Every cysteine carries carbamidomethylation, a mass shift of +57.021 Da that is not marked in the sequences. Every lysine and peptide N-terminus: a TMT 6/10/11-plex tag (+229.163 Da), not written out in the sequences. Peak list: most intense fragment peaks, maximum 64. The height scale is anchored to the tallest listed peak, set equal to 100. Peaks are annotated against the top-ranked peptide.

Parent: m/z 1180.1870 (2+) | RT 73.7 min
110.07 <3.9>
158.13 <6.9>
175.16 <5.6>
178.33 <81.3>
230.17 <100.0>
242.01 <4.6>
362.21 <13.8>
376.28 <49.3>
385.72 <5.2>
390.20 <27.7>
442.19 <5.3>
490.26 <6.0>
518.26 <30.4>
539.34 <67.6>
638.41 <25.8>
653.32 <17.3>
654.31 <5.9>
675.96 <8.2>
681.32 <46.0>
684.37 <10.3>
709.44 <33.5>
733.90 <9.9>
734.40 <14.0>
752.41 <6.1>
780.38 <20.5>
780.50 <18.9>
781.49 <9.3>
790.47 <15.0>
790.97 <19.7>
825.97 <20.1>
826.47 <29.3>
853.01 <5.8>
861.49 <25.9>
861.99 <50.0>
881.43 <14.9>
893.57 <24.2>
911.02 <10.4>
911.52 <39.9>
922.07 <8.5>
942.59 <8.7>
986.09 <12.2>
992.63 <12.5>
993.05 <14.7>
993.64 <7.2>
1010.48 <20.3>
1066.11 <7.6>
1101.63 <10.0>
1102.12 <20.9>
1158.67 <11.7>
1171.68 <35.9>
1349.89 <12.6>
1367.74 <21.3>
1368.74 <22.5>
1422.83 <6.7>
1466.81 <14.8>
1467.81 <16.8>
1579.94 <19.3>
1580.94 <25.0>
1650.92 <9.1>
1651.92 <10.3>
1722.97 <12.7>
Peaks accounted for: y1 at 376.28, y2 at 539.34, y3 at 638.41, y4 at 709.44, y6 at 893.57, y7 at 992.63, y8 at 1349.89, b1 at 390.20, b2 at 518.26, b3 at 681.32, b4 at 780.38, b5 at 881.43, b6 at 1010.48, b7 at 1367.74, b7 2+ at 684.37, b8 at 1466.81, b8 2+ at 733.90, b10 at 1650.92, b10 2+ at 825.97, b11 2+ at 861.49, b12 2+ at 911.02, y10-H2O 2+ at 781.49, a1 at 362.21, a2 at 490.26, a3 at 653.32, prec-NH3 2+ at 1171.68, intact tag at 230.17, b8 2+ isotope at 734.40, b10 2+ isotope at 826.47, b11 2+ isotope at 861.99, b7 isotope at 1368.74, b8 isotope at 1467.81, b10 isotope at 1651.92
Assignment: CQYVTEKVLAAVYK
Certainty: 99%
Mods: only the fixed ones | Calculated mass: 2358.3590 Da | Mass error: +0.2 ppm | Cleavages seen: 12 of 13 | Observed mass: 2358.359 Da

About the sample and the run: Taxon: Homo sapiens. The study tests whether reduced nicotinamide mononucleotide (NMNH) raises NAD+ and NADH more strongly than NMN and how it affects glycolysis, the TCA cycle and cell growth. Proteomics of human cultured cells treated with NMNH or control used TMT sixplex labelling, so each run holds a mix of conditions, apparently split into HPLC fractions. The sample: material: cultured cells. The enzyme used for digestion was trypsin. Fragmentation: HCD; instrument: Orbitrap Fusion Lumos.